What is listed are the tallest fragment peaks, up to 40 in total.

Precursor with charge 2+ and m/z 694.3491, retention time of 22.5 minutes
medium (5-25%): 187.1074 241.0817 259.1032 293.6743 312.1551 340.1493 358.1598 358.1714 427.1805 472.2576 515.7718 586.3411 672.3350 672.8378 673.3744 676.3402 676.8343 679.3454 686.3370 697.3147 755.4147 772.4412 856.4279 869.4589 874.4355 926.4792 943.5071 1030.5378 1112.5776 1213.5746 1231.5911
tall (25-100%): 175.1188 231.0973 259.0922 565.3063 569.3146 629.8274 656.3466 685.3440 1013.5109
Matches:
1) EEVSGNVSPGTRR (confident)
Elemental formula: C55H94N20O22 | Mass error: -1.1 ppm | Protein: Fibrinogen alpha chain (FGA, P02671) | Precursor neutral mass: 1386.684 Da
Peak annotations:
| m/z | ion |
|---|---|
| 685.3440 | prec-H2O++ |
| 259.0922 | b2 |
| 565.3063 | y11++ |
| 656.3466 | y6-NH3 |
| 569.3146 | y5-NH3 |
| 175.1188 | y1 |
| 1013.5109 | y10-NH3 |
| 629.8274 | y12++ |
| 231.0973 | a2 |
| 586.3411 | y5 |
| 515.7718 | y10++ |
| 673.3744 | y6 |
| 241.0817 | b2-H2O |
| 1030.5378 | y10 |
| 926.4792 | y9-NH3 |
| 755.4147 | y7-NH3 |
| 472.2576 | y9++ |
| 1213.5746 | b12 |
| 1112.5776 | y11-NH3 |
| 340.1493 | b3-H2O |
| 943.5071 | y9 |
| 358.1714 | int. VSGN |
| 358.1598 | b3 |
| 697.3147 | b7-H2O |
| 869.4589 | y8-NH3 |
| 259.1032 | int. SGN |
| 427.1805 | b4-H2O |
| 187.1074 | int. VS |
| 772.4412 | y7 |

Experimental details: Organism of origin: Homo sapiens. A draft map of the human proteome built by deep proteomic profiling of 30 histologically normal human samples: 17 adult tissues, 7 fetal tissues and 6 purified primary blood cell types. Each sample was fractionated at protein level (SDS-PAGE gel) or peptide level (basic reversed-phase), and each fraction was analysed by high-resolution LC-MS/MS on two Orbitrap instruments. Sample conditions: clinical group: histologically normal; time: adult; material: gallbladder; extract: basic reversed-phase peptide fractionation; method: basic reversed-phase fractionation, LTQ Orbitrap Elite; fraction: 11. Fragmentation type: HCD.